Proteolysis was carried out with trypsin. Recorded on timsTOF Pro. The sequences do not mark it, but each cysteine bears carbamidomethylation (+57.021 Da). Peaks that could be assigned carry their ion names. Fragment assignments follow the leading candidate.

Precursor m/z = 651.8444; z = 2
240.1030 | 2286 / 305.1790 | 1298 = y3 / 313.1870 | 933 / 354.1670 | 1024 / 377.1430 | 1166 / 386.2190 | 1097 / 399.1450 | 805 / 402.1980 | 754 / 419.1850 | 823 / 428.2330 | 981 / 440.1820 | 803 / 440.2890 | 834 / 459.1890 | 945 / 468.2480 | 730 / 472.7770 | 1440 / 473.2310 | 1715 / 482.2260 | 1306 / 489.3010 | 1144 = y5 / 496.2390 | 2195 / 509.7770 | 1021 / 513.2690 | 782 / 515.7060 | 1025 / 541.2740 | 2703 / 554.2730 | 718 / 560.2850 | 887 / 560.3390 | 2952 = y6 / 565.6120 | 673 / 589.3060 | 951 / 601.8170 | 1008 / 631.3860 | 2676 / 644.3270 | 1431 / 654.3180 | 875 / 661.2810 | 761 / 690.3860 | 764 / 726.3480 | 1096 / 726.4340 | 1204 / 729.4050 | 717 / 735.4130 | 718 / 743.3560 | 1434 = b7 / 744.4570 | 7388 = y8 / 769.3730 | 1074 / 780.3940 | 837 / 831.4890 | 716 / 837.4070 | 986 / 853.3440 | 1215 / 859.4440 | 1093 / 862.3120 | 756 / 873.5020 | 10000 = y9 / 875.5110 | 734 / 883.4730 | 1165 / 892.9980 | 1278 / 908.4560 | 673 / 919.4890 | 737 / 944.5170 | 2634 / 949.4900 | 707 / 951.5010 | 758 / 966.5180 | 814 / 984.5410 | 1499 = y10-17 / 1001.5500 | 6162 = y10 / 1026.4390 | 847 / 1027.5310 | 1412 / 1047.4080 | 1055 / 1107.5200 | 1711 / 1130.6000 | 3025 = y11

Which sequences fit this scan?
TAEQEIAALASAK 99%

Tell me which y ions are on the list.
y3, y5, y6, y8, y9, y10 and y11.

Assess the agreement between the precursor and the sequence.
Theoretical m/z = 651.8486, thus error = -6.5 ppm.